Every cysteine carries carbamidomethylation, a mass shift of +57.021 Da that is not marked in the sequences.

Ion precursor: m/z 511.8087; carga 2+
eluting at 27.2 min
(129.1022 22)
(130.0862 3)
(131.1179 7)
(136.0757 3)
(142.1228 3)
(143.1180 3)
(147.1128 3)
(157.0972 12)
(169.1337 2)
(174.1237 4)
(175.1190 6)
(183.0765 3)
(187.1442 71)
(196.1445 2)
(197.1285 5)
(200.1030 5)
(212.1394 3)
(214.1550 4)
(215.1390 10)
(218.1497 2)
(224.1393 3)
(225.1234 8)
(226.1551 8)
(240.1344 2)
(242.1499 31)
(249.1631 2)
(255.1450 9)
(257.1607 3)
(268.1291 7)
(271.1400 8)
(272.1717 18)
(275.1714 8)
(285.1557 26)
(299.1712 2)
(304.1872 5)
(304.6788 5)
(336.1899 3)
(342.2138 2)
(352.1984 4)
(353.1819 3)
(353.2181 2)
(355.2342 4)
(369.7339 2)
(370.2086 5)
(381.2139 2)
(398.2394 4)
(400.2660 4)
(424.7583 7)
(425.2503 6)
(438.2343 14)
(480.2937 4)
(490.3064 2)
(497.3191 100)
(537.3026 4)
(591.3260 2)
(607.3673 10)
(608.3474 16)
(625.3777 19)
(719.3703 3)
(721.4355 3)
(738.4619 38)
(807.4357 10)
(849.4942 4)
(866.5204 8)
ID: [Carbamyl]-LQLQPKPR - near certain
Mods: carbamylation on the N-terminus
Calculated mass: 1021.6033 Da
Error: -0.4 ppm
Intensity explained: 61%
Bonds covered: 7 of 7
Source protein: Hydroxysteroid dehydrogenase-like protein 2 (HSDL2, Q6YN16)
Taxon: Homo sapiens
Measured neutral mass: 1021.603 Da
Residues the ladder does not order: none
Matched peaks:
| m/z | ion |
|---|---|
| 129.1022 | a_1 |
| 157.0972 | b_1 |
| 175.1190 | y_1 |
| 214.1550 | internal-QL-28 |
| 226.1551 | internal-PK |
| 242.1499 | internal-QL |
| 249.1631 | y_4(2+) |
| 255.1450 | y_2-17 |
| 257.1607 | a_2 |
| 268.1291 | b_2-17 |
| 272.1717 | y_2 |
| 285.1557 | b_2 |
| 304.6788 | y_5-17(2+) |
| 369.7339 | y_6(2+) |
| 370.2086 | internal-QLQ |
| 381.2139 | b_3-17 |
| 398.2394 | b_3 |
| 400.2660 | y_3 |
| 425.2503 | y_7-17(2+) |
| 480.2937 | y_4-17 |
| 497.3191 | y_4 |
| 608.3474 | y_5-17 |
| 625.3777 | y_5 |
| 721.4355 | y_6-17 |
| 738.4619 | y_6 |
| 849.4942 | y_7-17 |
| 866.5204 | y_7 |

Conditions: Sample: Homo sapiens. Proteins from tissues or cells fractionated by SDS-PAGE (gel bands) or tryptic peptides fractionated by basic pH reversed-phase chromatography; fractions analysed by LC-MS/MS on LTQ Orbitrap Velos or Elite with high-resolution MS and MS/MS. Recorded for this sample: clinical group: histologically normal; time: fetal; material: testis; extract: basic reversed-phase peptide fractionation; method: basic reversed-phase fractionation, LTQ Orbitrap Elite; fraction: 13. The sample was digested using trypsin. Acquired with HCD fragmentation.